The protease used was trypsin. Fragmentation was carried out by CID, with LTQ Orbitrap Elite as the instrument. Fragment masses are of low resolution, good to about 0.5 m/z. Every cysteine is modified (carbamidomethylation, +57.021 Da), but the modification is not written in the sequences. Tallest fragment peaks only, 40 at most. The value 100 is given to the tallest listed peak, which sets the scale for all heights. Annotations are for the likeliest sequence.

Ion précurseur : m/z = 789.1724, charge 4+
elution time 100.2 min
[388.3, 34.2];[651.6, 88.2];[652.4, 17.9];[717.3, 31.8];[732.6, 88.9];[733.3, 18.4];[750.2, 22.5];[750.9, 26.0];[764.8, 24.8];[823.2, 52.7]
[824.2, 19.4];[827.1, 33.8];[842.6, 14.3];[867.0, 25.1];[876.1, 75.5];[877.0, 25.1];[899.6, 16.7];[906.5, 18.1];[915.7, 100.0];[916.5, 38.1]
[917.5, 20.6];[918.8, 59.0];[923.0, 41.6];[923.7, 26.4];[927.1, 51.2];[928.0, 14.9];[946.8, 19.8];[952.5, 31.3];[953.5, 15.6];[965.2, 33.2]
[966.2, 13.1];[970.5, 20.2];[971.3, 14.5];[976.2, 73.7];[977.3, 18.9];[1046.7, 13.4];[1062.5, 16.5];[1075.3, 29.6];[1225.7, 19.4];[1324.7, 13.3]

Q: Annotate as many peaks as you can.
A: 388.3 -> y4; 717.3 -> y7 +LTD; 651.6 -> y12^2; 823.2 -> y15^2 +EVD; 915.7 -> y17^2 +GK; 965.2 -> y18^2 +V; 1046.7 -> y19^2 +Y; 1075.3 -> y20^2 +G; 827.1 -> y23^3 +TEV; 876.1 -> y24^3 +F; 918.8 -> y25^3 +K; 952.5 -> y26^3 +T; 976.2 -> y27^3 +A; 906.5 -> b8; 1062.5 -> b10 +VG; 1225.7 -> b11 +Y; 1324.7 -> b12 +V; 927.1 -> b17^2; 923.0 -> b25^3; 750.2 -> y21^3 or y14-17^2

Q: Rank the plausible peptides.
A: VEATKFTEVGYVGKEVDSIIRDLTDAAVK
Conf.: firm
Alternatives: none